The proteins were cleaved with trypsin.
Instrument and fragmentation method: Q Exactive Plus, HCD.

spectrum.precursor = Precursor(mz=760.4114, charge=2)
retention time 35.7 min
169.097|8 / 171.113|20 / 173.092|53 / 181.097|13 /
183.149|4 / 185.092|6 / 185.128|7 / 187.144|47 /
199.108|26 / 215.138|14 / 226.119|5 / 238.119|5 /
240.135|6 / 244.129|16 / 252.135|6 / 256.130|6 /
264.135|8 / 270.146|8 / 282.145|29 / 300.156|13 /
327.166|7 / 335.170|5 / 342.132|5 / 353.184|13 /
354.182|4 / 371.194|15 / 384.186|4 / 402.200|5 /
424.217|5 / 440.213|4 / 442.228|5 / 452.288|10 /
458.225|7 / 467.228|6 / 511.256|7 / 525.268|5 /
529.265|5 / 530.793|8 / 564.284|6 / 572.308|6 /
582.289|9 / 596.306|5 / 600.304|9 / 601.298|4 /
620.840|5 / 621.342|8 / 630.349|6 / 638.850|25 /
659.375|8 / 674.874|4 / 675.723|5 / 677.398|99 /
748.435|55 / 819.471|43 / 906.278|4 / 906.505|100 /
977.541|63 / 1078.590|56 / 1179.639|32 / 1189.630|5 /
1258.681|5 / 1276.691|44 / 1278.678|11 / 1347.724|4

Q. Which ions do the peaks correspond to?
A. {"185.13": "y1 +R[Label:13C(6)15N(4)]", "452.29": "y4 +GPL", "677.40": "y6 +PQ", "748.44": "y7 +A", "819.47": "y8 +A", "906.51": "y9 +S", "977.54": "y10 +A", "1078.59": "y11 +T", "1179.64": "y12 +T", "1276.69": "y13 +P", "638.85": "y13²⁺", "1347.72": "y14 +A", "173.09": "b2 +TA", "244.13": "b3 +A", "442.23": "b5 +PT", "530.79": "y11-H2O²⁺", "1258.68": "y13-H2O", "226.12": "b3-H2O", "424.22": "b5-H2O", "525.27": "b6-H2O", "596.31": "b7-H2O", "169.10": "int AP", "171.11": "int PT-CO", "181.10": "int PT-H2O", "199.11": "int PT", "240.14": "int AAP", "252.14": "int APT-H2O", "270.15": "int APT", "282.15": "int PTT-H2O", "300.16": "int PTT", "327.17": "int SAAP", "371.19": "int APTT", "458.23": "int PTTAS", "529.27": "int PTTASA"}

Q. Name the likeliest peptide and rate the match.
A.
* TAAPTTASAAPQGPLR[Label:13C(6)15N(4)] [0.99]

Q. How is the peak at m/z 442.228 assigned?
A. m/z 442.228 is due to b5, that is, the first 5 residues (TAAPT), charge 1+.

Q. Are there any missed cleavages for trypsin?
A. None were missed.